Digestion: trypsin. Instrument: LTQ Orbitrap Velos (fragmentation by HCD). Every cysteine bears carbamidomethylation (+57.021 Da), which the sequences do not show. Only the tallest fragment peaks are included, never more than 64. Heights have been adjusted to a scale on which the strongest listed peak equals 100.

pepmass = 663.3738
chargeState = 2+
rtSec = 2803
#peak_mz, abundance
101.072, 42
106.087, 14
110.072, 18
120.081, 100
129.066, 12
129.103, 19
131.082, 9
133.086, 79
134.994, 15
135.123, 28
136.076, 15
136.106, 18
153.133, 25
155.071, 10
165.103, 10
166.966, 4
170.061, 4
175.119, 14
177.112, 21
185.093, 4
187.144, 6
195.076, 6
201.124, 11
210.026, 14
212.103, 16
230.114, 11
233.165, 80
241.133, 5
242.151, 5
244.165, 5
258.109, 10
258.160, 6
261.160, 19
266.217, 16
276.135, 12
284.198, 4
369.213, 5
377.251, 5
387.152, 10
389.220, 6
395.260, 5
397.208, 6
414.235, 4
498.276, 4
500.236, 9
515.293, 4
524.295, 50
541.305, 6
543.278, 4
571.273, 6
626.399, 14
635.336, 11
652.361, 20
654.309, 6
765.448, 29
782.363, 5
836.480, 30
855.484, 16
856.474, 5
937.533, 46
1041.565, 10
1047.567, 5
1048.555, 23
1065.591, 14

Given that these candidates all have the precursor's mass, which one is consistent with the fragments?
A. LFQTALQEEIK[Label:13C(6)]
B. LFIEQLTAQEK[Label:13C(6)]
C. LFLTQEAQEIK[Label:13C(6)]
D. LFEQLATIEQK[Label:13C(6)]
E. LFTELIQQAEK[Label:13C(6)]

Choice A (LFQTALQEEIK[Label:13C(6)]). For the b and y ions, the match counts are 10 for A, 3 for B, 5 for C, 3 for D and 3 for E.

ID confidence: 0.99
Annotation: 101.07 = immonium Q; 120.08 = immonium F; 135.12 = y1-H2O; 136.11 = y1-NH3; 153.13 = y1; 212.10 = internal QT-H2O; 230.11 = internal QT; 233.17 = a2; 242.15 = internal LQ; 258.11 = internal QE; 261.16 = b2; 266.22 = y2; 276.14 = internal FQ; 377.25 = y3-H2O; 387.15 = internal QEE; 389.22 = b3; 395.26 = y3; 414.24 = internal QTAL; 500.24 = internal LQEE; 635.34 = y5-NH3; 652.36 = y5; 765.45 = y6; 836.48 = y7; 937.53 = y8; 1048.56 = y9-NH3; 1065.59 = y9